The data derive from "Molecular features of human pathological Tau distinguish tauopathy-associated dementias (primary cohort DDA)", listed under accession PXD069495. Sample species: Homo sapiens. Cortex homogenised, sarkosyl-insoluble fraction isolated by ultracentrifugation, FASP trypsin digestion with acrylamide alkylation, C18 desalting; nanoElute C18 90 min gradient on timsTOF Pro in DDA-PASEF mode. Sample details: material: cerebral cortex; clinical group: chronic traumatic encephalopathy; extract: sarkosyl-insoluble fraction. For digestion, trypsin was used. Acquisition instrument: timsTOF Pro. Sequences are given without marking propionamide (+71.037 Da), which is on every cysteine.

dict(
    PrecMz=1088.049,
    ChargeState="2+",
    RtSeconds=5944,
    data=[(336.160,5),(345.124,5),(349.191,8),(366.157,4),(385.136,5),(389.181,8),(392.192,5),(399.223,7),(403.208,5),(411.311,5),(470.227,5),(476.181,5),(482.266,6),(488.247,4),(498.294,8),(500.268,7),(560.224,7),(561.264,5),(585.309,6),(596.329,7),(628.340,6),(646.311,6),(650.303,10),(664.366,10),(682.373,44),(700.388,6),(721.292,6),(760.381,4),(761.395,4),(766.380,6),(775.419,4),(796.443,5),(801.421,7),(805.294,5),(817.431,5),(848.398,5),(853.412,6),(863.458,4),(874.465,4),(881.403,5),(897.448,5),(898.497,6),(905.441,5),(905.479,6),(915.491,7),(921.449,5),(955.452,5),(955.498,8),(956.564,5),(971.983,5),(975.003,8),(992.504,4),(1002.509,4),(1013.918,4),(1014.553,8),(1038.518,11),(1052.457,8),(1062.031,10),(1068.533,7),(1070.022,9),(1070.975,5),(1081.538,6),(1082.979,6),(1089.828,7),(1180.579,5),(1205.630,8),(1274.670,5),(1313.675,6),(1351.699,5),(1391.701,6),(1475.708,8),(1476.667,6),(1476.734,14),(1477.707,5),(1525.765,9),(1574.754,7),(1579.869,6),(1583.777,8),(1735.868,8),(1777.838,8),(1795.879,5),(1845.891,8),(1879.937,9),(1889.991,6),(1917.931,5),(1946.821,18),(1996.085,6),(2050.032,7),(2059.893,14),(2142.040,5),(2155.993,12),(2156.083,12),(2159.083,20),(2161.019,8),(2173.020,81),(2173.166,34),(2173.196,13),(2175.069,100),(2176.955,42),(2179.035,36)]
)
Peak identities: 760.381 = y6+, 1002.509 = y8+ +EL, 1475.708 = y11+ +YFY, 1574.754 = y12+ +V, 399.223 = b4+, 500.268 = b5+ +T, 700.388 = b7+ +TV, 863.458 = b8+ +Y, 482.266 = b5-H2O+, 682.373 = b7-H2O+, 992.504 = b9-H2O+, 1525.765 = b13-H2O+, 2175.069 = precursor+
Best hit: DGLITTVYFYELQENLEK (90%)
Modified residues: none; Molecular formula: C100H151N21O33; Bonds covered: 7 of 17; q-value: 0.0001; Protein: Microtubule-associated serine/threonine-protein kinase 1 (MAST1, Q9Y2H9); Protein positions: 237-254; Species: Homo sapiens; Observed mass: 2174.083 Da